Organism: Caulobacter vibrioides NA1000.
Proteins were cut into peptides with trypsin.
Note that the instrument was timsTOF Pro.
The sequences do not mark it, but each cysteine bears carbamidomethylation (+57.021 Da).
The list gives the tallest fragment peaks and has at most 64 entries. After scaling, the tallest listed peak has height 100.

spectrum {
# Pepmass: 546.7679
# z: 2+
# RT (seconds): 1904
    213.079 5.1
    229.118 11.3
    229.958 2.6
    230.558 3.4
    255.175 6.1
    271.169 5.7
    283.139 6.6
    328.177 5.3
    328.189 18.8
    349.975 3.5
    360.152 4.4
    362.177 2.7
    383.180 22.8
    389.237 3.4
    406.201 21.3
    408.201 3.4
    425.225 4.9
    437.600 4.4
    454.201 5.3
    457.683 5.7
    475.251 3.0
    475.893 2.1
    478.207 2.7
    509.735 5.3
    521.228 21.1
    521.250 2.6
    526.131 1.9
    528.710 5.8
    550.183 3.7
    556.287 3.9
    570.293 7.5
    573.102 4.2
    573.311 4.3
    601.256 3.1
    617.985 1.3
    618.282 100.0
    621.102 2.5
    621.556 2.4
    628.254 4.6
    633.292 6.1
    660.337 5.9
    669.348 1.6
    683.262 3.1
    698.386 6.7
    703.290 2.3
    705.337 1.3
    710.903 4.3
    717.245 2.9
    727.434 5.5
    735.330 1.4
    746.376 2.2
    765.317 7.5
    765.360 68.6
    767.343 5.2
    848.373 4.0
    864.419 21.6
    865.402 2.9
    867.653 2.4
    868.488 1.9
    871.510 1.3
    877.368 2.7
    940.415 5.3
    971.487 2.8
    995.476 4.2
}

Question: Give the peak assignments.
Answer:
* 406.201 = y4
* 521.228 = y5
* 618.282 = y6
* 765.360 = y7
* 383.180 = y7(2+)
* 864.419 = y8
* 229.118 = b2
* 328.189 = b3
* 475.251 = b4
* 601.256 = y6-17
* 360.152 = int. FPD

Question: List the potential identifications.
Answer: DLVFPDGSSR (prob. 99%)

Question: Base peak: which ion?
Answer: The annotation at m/z 618.282 is y6, which stands for the last 6 residues (PDGSSR), charge 1+.